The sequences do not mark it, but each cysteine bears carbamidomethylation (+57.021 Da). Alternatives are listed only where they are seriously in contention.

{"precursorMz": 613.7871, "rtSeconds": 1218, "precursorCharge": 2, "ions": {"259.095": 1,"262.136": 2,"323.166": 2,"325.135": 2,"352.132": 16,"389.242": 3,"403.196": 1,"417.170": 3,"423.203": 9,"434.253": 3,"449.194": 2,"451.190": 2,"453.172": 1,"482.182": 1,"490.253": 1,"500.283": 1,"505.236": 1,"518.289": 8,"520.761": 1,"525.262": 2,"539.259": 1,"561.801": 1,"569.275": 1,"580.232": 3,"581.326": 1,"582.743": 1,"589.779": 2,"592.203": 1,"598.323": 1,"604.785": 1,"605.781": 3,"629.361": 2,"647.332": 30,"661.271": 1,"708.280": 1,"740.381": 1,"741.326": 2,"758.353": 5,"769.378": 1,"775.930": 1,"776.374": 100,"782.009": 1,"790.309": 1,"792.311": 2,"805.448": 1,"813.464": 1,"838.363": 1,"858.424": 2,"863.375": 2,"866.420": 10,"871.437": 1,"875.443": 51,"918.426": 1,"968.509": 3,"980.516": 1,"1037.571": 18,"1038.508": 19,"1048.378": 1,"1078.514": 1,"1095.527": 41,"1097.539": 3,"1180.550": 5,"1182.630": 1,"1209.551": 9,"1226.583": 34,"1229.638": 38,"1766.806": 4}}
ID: MGYVEEETLR (very strong, 99%)
Modified residues: none
Elemental formula: C52H83N13O19S
Theoretical neutral mass: 1225.5649 Da
Error: -4.3 ppm
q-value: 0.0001
Taxon: Periconia digitata
Precursor neutral mass: 1225.560 Da
Peptide ends: one end was not made by the enzyme
Peak annotations: [(352.132, "b3"), (500.283, "y4-H2O"), (518.289, "y4"), (539.259, "y9-H2O++"), (604.785, "precursor-H2O++"), (647.332, "y5"), (776.374, "y6"), (858.424, "y7-NH3"), (875.443, "y7"), (1038.508, "y8"), (1095.527, "y9")]

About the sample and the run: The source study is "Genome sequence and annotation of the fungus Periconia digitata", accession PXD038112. The material is from Periconia digitata. Conditions of this sample: strain: Y3 (CNCM I-4278); material: mycelium. Peptides were produced with trypsin as the protease. Run on timsTOF Pro.